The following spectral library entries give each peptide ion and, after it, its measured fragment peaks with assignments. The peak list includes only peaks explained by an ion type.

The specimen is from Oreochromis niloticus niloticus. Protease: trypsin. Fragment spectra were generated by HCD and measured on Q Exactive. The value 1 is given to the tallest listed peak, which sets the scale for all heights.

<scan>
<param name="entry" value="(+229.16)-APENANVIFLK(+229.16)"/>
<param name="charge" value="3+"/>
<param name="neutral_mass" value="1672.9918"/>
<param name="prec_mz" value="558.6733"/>
<mz_array>925.497 897.507 826.428 798.429 749.515 712.385 684.391 641.348 636.430 527.304 489.361 376.277 301.208 273.213 230.171 186.088 158.093 120.081 102.056</mz_array>
<intensity_array>0.138 0.045 0.565 0.046 0.243 0.292 0.057 0.430 0.685 0.247 0.480 1.000 0.305 0.045 0.520 0.125 0.036 0.717 0.090</intensity_array>
<ann>"b7" "a7" "b6" "a6" "y4" "b5" "a5" "b4" "y3" "b3" "y2" "y1" "b1" "a1" "tag ion" "internal-NA" "internal-NA-CO" "F immonium" "E immonium"</ann>
</scan>
Certainty: 99%

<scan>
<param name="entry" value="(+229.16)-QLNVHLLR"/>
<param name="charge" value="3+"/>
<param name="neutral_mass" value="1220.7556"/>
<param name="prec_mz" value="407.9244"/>
<mz_array>751.457 684.424 656.431 585.356 557.361 538.346 471.313 443.318 401.287 358.228 330.233 288.203 271.176 269.676 251.150 237.134 230.170 227.175 223.155 199.180 175.119 158.092 112.087 110.071</mz_array>
<intensity_array>0.020 0.043 0.037 0.236 0.038 0.136 0.153 0.036 0.194 0.301 0.081 0.101 0.058 0.085 0.092 0.024 0.340 0.020 0.075 0.072 0.326 0.078 0.033 1.000</intensity_array>
<ann>"y6" "b4" "a4" "b3" "a3" "y4" "b2" "a2" "y3" "b1" "a1" "y2" "y2-NH3" "y4++" "internal-HL" "internal-VH" "tag ion" "internal-LL" "internal-HL-CO" "internal-LL-CO" "y1" "y1-NH3" "R-NH3 immonium" "H immonium"</ann>
</scan>
Certainty: 99%